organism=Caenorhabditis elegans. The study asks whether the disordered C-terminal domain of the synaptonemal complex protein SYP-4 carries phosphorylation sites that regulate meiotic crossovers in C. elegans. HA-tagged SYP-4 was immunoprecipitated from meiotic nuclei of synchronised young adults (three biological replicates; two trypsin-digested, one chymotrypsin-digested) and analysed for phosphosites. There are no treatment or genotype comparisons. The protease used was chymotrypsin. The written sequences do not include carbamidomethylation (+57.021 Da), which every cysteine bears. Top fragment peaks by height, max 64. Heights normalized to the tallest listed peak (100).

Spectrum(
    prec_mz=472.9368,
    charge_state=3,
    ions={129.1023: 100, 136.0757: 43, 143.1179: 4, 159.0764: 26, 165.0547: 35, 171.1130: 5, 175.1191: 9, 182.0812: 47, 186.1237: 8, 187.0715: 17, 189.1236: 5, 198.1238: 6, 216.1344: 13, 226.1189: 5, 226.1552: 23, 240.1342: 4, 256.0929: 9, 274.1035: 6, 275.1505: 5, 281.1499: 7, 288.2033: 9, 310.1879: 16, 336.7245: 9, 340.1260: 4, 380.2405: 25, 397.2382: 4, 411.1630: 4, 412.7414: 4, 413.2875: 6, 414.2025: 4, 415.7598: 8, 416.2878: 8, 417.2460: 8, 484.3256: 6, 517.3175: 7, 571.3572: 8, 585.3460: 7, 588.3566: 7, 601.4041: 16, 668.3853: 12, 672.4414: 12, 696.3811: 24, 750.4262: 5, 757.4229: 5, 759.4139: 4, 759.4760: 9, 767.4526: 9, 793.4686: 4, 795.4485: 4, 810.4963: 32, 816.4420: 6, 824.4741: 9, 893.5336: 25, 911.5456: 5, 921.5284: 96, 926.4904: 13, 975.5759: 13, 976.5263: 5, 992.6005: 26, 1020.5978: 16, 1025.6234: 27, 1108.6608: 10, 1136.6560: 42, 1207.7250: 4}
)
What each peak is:
y1 +Y	182.0812
y2 +V	281.1499
y9	976.5263
b2 +SK	216.1344
b9	911.5456
b11 +PQ	1136.6560
b2-H2O	198.1238
b9-H2O	893.5336
a11	1108.6608
imm(Y)	136.0757
Proposed sequence: SKPKGSVRAPQVY 99%
Modified residues: none | Mass error: +0.1 ppm | Intensity explained: 21% | Neutral mass: 1415.789 Da